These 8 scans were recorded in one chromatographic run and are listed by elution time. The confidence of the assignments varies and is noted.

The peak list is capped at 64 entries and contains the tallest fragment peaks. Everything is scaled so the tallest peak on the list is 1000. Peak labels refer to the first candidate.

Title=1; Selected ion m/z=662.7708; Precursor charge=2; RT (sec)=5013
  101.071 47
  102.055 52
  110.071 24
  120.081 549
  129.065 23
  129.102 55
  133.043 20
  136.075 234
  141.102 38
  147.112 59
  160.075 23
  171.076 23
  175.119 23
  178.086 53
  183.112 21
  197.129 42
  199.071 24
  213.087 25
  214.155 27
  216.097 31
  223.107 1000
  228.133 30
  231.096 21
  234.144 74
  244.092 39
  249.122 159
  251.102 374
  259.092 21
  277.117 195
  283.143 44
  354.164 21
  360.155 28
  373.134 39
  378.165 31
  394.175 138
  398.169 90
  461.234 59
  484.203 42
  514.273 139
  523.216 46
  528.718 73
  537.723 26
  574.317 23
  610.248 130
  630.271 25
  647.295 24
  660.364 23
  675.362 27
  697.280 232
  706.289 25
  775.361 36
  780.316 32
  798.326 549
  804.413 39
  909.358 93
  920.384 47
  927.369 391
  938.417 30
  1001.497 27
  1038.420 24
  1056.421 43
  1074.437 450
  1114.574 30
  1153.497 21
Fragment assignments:
147.11 y1
234.14 y2
394.18 y3
523.22 y4
610.25 y5
697.28 y6
798.33 y7
927.37 y8
1074.44 y9
537.72 y9(2+)
251.10 b2
398.17 b3
129.10 y1-H2O
780.32 y7-H2O
909.36 y8-H2O
1056.42 y9-H2O
528.72 y9-H2O(2+)
223.11 a2
213.09 internal-ET-H2O
231.10 internal-ET
249.12 internal-FE-CO
277.12 internal-FE
360.16 internal-FET-H2O
378.17 internal-FET
102.06 imm. E
120.08 imm. F
133.04 imm. C(cam)
136.08 imm. Y
What it could be: {"SYFETSSEC[Carbamidomethyl]SK": "99%"}
PTMs: carbamidomethylation on C9 | Elemental formula: C55H81N13O23S | Order taken from the database: S1-Y2

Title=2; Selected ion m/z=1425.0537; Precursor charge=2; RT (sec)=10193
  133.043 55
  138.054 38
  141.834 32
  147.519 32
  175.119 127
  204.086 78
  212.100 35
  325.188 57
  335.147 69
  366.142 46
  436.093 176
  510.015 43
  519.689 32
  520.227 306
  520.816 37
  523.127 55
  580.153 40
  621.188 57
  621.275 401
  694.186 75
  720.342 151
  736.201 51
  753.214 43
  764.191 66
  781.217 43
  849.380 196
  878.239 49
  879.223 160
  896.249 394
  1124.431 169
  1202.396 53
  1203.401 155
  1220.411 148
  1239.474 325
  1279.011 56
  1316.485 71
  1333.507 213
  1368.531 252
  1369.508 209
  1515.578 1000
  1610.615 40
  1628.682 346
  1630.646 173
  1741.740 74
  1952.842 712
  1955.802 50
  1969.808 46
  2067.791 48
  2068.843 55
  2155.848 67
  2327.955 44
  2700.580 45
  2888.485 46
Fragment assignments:
175.12 y1
335.15 y2
520.23 y4
621.28 y5
720.34 y6
849.38 y7
1124.43 y9
1239.47 y10
1368.53 y11
1515.58 y12
1628.68 y13
1741.74 y14
1952.84 y16
436.09 b3
523.13 b4
580.15 b5
694.19 b6
781.22 b7
896.25 b8
1220.41 b11
1333.51 b12
764.19 b7-NH3
878.24 b8-H2O
879.22 b8-NH3
1203.40 b11-NH3
1316.49 b12-NH3
133.04 a1
212.10 internal-PN
325.19 internal-PNL
What it could be: {"C[Carbamidomethyl]DC[Carbamidomethyl]SGNSDPNLIFEDC[Carbamidomethyl]DEVTGQC[Carbamidomethyl]R via the M+1 peak": "90%"}
PTMs: carbamidomethylation on C1, carbamidomethylation on C3, carbamidomethylation on C16 and carbamidomethylation on C23 | Elemental formula: C110H170N34O47S4 | Order taken from the database: C1-C3, P9-N10, C16-D17, G21-Q22

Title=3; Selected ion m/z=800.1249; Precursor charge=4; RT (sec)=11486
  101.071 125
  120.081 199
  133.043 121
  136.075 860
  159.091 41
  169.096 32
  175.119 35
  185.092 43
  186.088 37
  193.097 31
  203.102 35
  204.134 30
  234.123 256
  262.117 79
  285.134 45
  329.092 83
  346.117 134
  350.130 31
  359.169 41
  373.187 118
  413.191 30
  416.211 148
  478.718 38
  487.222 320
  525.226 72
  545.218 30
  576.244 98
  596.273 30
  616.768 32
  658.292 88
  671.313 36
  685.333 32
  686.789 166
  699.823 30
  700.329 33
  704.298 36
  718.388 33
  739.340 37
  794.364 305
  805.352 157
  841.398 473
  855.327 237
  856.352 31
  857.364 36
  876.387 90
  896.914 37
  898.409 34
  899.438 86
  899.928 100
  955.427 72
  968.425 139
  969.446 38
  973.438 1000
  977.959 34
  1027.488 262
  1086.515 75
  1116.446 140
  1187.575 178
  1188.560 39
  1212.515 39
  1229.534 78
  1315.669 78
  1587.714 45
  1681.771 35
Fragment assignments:
204.13 y2
416.21 y4
576.24 y5
704.30 y6
805.35 y7
876.39 y8
973.44 y9
487.22 y9(2+)
1086.52 y10
1187.58 y11
262.12 b2
359.17 b3
671.31 b6
857.36 b8
1116.45 b11
1229.53 b12
955.43 y9-H2O
478.72 y9-NH3(2+)
1212.52 b12-NH3
234.12 a2
169.10 internal-PA
185.09 internal-PS
203.10 internal-TT
525.23 internal-PPSQD
101.07 imm. Q
120.08 imm. F
133.04 imm. C(cam)
136.08 imm. Y
What it could be: {"NFPPSQDASGDLYTTSSQLTLPATQC[Carbamidomethyl]PDGK via the M+1 peak": "90%"}
PTMs: carbamidomethylation on C26 | Elemental formula: C136H210N36O51S | Order taken from the database: N1-F2, P4-Q6, D7-A8, S9-D11, Y13-L19, P27-D28, G29-K30

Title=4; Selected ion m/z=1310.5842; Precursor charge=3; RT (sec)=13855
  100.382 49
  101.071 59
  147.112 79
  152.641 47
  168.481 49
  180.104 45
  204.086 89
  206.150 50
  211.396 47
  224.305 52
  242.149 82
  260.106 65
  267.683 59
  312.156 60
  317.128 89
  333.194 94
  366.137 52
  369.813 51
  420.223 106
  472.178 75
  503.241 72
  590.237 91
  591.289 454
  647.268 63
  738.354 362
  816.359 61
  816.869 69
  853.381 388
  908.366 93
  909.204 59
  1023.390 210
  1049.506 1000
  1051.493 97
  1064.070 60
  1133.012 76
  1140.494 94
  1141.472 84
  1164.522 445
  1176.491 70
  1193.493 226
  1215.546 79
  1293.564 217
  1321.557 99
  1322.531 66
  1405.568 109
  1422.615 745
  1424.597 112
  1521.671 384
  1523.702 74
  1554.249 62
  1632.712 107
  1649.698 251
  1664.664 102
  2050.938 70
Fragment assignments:
147.11 y1
333.19 y2
420.22 y3
591.29 y5
738.35 y6
853.38 y7
1049.51 y9
1164.52 y10
1293.56 y11
1422.62 y12
1521.67 y13
2050.94 y18
260.11 b2
317.13 b3
590.24 b5
647.27 b6
908.37 b8
1023.39 b9
1193.49 b11
1321.56 b12
1664.66 b15
1405.57 y12-NH3
1632.71 y14-NH3
816.36 y14-H2O(2+)
816.87 y14-NH3(2+)
1176.49 b11-NH3
242.15 internal-IQ
312.16 internal-DPV
472.18 internal-QNND
101.07 imm. Q
What it could be: {"VC[Carbamidomethyl]GLC[Carbamidomethyl]GNFDGIQNNDLTSSNLQVEEDPVDFGNSWK via the M+1 peak": "85%"}
PTMs: carbamidomethylation on C2 and carbamidomethylation on C5 | Elemental formula: C166H250N46O61S2 | Order taken from the database: V1-C2, L4-C5, N7-F8, G10-I11, N13-D15, L16-T17, S18-Q22, P27-V28, G31-N32

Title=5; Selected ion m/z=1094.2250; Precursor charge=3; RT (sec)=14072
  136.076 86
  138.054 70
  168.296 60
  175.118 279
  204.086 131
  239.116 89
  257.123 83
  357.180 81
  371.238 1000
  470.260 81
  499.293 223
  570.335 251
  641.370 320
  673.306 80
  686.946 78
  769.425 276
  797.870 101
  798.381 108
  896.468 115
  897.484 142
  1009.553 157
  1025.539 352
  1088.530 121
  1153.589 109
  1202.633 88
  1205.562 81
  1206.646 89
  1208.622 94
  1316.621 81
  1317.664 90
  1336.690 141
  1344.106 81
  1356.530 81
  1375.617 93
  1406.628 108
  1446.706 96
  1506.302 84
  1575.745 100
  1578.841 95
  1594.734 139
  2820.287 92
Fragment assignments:
175.12 y1
371.24 y3
499.29 y4
570.34 y5
641.37 y6
769.43 y7
897.48 y8
1025.54 y9
1153.59 y10
896.47 b9
1009.55 b10
1336.69 b13
257.12 internal-QQ
136.08 imm. Y
What it could be: {"GPLGLTDLELAQQLQQEEYQQQQAAQPVR via the M+1 peak": "70%", "GPLGLTDLELAQQLQQEEYQ[Deamidated]QQQAAQPVR": "15%"}
The 1 Da shift has two readings: isotope or deamidation.

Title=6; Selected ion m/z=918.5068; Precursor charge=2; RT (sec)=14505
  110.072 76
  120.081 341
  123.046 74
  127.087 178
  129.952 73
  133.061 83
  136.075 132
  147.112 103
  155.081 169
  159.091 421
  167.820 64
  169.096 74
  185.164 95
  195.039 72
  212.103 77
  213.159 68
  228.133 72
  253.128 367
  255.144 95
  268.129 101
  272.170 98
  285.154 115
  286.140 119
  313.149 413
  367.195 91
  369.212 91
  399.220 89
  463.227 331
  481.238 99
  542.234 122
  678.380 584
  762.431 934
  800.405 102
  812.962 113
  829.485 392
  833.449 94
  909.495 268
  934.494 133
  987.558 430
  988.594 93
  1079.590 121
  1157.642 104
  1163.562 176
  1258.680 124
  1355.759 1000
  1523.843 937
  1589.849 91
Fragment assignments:
272.17 y2
829.49 y7
987.56 y9
1355.76 y13
678.38 y13(2+)
1523.84 y15
762.43 y15(2+)
812.96 y16(2+)
155.08 b2
212.10 b3
313.15 b4
481.24 b6
255.14 y2-NH3
463.23 b6-H2O
127.09 a2
285.15 a4
909.50 precursor-H2O(2+)
169.10 internal-PA
367.20 internal-TPAP
369.21 internal-PTGL
120.08 imm. F
What it could be: {"GPGTPAPTGLSAPLSFIPR": "90%"}
PTMs: none | Elemental formula: C84H134N22O24 | Order taken from the database: G1-P2, P5-A6, P7-L10, S11-A12, P13-I17, P18-R19

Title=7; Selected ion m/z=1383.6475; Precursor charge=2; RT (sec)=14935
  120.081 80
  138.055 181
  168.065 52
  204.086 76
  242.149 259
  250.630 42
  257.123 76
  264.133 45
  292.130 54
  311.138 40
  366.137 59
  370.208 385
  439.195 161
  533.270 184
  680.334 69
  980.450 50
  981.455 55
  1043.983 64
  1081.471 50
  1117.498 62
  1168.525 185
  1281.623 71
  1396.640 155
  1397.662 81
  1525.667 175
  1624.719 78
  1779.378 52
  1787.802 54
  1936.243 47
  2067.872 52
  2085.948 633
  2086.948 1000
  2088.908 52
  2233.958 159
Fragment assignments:
980.45 y8
1168.53 y10
1281.62 y11
1396.64 y12
1525.67 y13
1624.72 y14
1787.80 y15
2085.95 y18
242.15 b2
370.21 b3
533.27 b4
680.33 b5
257.12 internal-QQ
264.13 internal-QY-CO
292.13 internal-QY
311.14 internal-YF
439.20 internal-QYF
120.08 imm. F
981.46 y8+i
2086.95 y18+i
What it could be: {"IQQYFPSNYVEDISTADFEELEK via the M+1 peak": "85%"}
PTMs: none | Elemental formula: C125H181N27O44 | Order taken from the database: I1-Q2, P6-N8, S14-T15, A16-K23

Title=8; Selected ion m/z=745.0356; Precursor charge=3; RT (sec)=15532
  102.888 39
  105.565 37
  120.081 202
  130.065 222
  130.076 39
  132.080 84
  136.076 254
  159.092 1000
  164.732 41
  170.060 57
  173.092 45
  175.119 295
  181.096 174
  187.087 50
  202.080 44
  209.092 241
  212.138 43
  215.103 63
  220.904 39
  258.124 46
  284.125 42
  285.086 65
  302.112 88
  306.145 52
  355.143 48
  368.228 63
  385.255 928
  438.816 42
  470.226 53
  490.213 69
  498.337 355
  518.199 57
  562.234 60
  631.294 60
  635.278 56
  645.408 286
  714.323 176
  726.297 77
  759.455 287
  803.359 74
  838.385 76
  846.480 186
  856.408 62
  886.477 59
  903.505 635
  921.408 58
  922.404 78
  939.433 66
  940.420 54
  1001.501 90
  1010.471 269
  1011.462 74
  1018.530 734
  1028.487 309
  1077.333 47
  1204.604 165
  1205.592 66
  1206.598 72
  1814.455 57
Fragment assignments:
175.12 y1
385.26 y3
498.34 y4
645.41 y5
759.46 y6
846.48 y7
903.51 y8
1018.53 y9
1204.60 y10
856.41 b7
1028.49 b9
368.23 y3-NH3
886.48 y8-NH3
1001.50 y9-NH3
209.09 b2-NH3
306.15 b3-NH3
726.30 b6-NH3
838.39 b7-H2O
939.43 b8-H2O
940.42 b8-NH3
1010.47 b9-H2O
1011.46 b9-NH3
173.09 internal-TA
258.12 internal-AW
302.11 internal-WD
355.14 internal-PPC[Carbamidomethyl]
631.29 internal-PPC[Carbamidomethyl]YL
120.08 imm. F
136.08 imm. Y
159.09 imm. W
What it could be: {"QPPPC[Carbamidomethyl]YLTAWDGSNFLPLR via the M+1 peak": "90%"}
PTMs: carbamidomethylation on C5 | Elemental formula: C103H150N26O28S | Order taken from the database: Q1-L7, T8-A9, P17-L18

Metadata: Material from Homo sapiens was analysed. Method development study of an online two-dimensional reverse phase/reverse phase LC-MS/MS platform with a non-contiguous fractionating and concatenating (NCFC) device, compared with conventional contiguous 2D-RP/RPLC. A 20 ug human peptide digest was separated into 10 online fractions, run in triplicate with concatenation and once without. Recorded for this sample: fraction: 06. The protease used was trypsin. MS2 fragmentation method: HCD.